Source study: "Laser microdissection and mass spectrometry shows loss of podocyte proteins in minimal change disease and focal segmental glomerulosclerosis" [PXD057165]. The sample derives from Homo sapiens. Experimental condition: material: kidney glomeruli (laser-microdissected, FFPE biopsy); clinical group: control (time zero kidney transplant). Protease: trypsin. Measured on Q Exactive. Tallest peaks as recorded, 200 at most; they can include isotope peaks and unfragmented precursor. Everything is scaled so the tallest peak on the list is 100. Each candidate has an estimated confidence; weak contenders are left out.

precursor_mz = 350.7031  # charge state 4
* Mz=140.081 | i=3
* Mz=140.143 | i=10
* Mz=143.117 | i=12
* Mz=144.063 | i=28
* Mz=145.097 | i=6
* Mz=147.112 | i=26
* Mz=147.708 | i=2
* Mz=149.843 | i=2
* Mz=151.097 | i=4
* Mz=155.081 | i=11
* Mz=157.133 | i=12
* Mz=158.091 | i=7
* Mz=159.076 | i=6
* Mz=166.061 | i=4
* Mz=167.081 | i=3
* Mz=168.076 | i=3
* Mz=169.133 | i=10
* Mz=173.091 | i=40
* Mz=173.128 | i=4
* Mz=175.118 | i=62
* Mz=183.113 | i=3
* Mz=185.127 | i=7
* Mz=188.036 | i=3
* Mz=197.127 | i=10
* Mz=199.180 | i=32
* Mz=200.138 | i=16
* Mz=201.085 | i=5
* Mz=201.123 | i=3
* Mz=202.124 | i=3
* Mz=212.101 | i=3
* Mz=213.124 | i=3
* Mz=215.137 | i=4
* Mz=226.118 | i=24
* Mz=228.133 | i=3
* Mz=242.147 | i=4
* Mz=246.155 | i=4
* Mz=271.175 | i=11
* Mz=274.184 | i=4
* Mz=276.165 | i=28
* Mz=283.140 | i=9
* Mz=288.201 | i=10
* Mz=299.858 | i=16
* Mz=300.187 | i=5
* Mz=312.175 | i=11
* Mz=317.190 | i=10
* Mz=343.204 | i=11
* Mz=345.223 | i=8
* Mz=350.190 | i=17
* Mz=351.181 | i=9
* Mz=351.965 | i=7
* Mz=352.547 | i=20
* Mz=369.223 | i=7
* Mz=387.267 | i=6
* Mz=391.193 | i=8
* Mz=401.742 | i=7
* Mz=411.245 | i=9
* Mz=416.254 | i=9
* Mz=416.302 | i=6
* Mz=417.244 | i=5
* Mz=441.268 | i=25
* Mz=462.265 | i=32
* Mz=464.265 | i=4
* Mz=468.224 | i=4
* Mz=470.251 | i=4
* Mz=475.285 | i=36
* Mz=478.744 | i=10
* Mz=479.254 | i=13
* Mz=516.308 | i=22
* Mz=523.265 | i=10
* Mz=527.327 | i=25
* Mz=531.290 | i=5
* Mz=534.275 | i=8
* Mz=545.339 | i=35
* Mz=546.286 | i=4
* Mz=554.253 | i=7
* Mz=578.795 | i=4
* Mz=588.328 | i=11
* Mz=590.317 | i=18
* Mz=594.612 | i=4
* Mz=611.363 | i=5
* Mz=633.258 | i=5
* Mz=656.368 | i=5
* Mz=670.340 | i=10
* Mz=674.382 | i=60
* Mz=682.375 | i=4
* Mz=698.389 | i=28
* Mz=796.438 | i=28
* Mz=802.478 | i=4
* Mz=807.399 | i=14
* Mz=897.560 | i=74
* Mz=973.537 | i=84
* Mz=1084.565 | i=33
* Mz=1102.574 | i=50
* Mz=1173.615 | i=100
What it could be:
1. LIAEGNKEELRK	99%
Modified residues: none
Chemical formula: C60H106N18O20
Monoisotopic mass: 1398.7831 Da
Intensity explained: 35%
Protein's organism: Homo sapiens
Observed mass: 1398.783 Da
Ions assigned:
y1: 147.11
a2: 199.18
y3-NH3++: 200.14
y6++: 401.74
y3: 416.30
y4-H2O: 527.33
y4: 545.34
y10-NH3++: 578.80
y5-H2O: 656.37
y5: 674.38
y6: 802.48
y8: 973.54
y9-H2O: 1084.57
y9: 1102.57
y10: 1173.62